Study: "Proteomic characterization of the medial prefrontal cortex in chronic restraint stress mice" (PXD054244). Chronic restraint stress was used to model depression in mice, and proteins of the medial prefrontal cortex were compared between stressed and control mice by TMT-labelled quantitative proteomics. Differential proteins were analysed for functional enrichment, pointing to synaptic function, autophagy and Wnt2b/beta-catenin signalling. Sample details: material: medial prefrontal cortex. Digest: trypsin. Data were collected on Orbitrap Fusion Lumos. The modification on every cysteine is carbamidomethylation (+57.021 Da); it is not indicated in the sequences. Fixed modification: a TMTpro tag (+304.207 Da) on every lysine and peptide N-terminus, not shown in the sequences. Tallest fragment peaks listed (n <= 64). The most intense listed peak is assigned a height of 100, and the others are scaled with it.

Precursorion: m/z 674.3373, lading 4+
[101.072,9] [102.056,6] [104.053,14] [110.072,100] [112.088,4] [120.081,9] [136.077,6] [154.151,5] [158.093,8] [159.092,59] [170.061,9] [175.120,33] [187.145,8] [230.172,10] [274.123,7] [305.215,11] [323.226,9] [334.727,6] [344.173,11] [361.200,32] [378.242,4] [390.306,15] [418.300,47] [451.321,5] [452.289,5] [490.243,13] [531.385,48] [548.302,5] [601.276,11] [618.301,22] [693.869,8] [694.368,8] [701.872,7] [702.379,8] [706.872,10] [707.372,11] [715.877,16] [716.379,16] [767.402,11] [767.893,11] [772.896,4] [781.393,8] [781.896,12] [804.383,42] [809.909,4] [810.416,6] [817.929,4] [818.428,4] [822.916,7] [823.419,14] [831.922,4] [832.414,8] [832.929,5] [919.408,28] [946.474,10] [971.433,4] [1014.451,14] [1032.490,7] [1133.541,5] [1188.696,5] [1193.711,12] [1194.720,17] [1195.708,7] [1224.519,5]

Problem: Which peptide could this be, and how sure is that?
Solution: ILHSMDRDGTMTIDWQEWR (confidence 99%)

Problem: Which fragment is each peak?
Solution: 110.072 is imm H, 159.092 is imm W, 531.385 is b2, 418.300 is b1, 804.383 is y5, 175.120 is y1, 361.200 is y2, 919.408 is y6, 618.301 is y4, 716.379 is b10^2+i, 715.877 is b10^2, 390.306 is a1, 104.053 is imm M, 823.419 is b12-H2O^2+i, 490.243 is y3, 781.896 is b11^2+i, 707.372 is b10-H2O^2+i, 601.276 is y4-NH3, 344.173 is y2-NH3, 305.215 is intact tag, 706.872 is b10-H2O^2, 101.072 is imm Q, 158.093 is y1-NH3, 781.393 is b11^2, 1032.490 is y7, 822.916 is b12-H2O^2, 334.727 is b3^2, 102.056 is imm E, 1133.541 is y8, 112.088 is imm R-NH3, 831.922 is b12^2, 378.242 is b4^2